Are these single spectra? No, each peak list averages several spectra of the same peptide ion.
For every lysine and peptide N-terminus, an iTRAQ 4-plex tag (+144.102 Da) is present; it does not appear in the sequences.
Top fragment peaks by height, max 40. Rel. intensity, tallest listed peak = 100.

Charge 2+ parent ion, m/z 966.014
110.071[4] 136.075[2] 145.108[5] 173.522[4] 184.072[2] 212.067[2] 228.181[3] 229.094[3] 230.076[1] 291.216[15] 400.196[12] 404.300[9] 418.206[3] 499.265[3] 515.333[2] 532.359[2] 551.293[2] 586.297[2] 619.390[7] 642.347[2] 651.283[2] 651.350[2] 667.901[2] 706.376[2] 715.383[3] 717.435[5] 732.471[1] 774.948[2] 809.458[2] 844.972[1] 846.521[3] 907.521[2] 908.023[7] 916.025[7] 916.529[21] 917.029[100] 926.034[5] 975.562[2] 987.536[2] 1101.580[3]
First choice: AS(ph)DVSKENISQLK (prob. 0.99)
Theoretical neutral mass: 1930.0138 Da; Matched intensity: 72%; Cleavages seen: 10 of 12; Order taken from the database: A1-S2, S5-K6
Matched peaks:
291.216	y1
404.300	y2
532.359	y3
619.390	y4
732.471	y5
846.521	y6
975.562	y7
667.901	y9(2+)
717.435	y10(2+)
774.948	y11(2+)
515.333	y3-NH3
809.458	y12-H3PO4(2+)
400.196	b3-H3PO4
499.265	b4-H3PO4
586.297	b5-H3PO4
987.536	b7-H3PO4
1101.580	b8-H3PO4
551.293	b8-H3PO4(2+)
651.350	b10-H3PO4(2+)
715.383	b11-H3PO4(2+)
917.029	parent-H3PO4(2+)
145.108	tag ion

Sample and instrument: Sample source (organism): Plasmodium falciparum. Method used for fragmentation: HCD.